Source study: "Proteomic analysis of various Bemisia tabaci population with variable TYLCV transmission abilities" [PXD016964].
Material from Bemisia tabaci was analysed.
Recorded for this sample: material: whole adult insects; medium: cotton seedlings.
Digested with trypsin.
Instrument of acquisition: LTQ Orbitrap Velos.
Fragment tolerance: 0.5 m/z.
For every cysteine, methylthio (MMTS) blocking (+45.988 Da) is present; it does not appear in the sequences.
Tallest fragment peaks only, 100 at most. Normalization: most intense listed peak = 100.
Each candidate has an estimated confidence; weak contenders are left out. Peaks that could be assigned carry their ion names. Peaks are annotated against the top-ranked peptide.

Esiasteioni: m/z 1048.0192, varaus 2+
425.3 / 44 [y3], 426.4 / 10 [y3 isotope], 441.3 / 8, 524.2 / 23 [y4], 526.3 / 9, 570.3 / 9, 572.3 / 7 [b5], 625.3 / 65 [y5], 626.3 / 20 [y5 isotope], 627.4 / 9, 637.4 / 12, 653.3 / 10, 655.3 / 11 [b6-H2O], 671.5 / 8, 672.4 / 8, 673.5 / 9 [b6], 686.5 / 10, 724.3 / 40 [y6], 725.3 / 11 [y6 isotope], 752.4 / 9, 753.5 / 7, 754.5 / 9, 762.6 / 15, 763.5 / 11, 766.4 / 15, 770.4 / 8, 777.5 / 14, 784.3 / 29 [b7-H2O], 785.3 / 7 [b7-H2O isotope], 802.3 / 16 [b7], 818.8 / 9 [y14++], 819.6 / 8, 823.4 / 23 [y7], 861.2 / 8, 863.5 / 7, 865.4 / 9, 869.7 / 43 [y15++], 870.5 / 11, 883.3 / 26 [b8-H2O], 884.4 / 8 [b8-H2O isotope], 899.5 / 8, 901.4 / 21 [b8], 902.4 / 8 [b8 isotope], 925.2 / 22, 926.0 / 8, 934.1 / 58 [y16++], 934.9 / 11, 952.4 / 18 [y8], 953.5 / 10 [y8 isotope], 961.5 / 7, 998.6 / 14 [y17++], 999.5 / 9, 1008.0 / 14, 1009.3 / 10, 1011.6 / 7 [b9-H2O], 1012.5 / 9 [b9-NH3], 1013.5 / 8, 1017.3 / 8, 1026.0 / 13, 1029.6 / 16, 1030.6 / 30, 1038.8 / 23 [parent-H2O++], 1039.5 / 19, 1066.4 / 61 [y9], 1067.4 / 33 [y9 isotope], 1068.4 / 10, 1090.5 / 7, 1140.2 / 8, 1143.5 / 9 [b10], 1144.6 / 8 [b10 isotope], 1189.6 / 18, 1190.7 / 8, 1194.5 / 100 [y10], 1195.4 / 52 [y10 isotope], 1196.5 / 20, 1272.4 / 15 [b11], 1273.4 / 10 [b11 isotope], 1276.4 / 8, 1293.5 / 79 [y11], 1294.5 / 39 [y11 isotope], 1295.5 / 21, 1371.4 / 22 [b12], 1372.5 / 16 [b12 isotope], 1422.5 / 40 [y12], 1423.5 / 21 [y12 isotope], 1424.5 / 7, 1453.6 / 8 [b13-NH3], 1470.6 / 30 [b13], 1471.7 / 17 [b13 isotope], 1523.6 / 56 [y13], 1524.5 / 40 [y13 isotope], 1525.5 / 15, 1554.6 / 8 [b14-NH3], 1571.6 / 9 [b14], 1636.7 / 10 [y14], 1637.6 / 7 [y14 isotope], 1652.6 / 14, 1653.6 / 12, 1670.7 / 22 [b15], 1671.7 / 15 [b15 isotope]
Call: VEETLTEVKNEVVTVCEK (prob. 99%)
PTMs: only the fixed ones | Molecular formula: C88H151N21O33S2 | Calculated monoisotopic mass: 2094.0225 Da | Matched intensity: 70% | Bonds covered: 15 of 17 | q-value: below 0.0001 | Source protein: Uncharacterized protein (BEMITA_LOCUS14304, A0A9P0CFS5) | Location: 202-219 | Species: Bemisia tabaci | Order taken from the database: C16-K18